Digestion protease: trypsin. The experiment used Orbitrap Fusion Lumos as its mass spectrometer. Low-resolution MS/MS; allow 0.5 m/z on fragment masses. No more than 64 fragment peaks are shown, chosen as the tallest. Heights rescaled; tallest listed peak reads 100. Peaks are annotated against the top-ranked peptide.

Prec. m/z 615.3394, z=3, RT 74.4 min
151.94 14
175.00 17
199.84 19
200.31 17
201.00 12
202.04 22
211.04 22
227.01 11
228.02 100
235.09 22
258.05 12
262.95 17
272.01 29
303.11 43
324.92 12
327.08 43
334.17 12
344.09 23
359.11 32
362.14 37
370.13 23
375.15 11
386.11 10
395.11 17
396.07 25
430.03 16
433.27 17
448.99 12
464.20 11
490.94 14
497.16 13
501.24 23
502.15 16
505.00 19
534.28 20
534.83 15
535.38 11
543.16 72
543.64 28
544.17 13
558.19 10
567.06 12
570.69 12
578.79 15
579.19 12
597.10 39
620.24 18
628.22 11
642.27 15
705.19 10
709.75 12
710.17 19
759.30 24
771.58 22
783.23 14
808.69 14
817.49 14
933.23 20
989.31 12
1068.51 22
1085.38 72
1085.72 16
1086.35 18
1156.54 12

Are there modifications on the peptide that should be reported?
The answer is no.

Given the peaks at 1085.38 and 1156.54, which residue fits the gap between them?
Gap: 71.16 | Match: alanine (A) | Residue mass: 71.04

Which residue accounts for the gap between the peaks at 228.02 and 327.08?
Between the peaks lies a gap of 99.06, matching valine (V), for which the residue mass is 99.07.

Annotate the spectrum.
175.00 y1 | 303.11 y2 | 817.49 y8 | 1085.38 y11 | 543.64 y11 2+ | 1156.54 y12 | 578.79 y12 2+ | 628.22 y13 2+ | 709.75 y14 2+ | 228.02 b2 | 327.08 b3 | 771.58 b16 2+ | 211.04 b2-NH3 | 759.30 b7 or y15 2+

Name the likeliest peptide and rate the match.
  VQVVYVAPGNGGTALDKR (prob. 99%)

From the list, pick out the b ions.
b2, b3 and b16.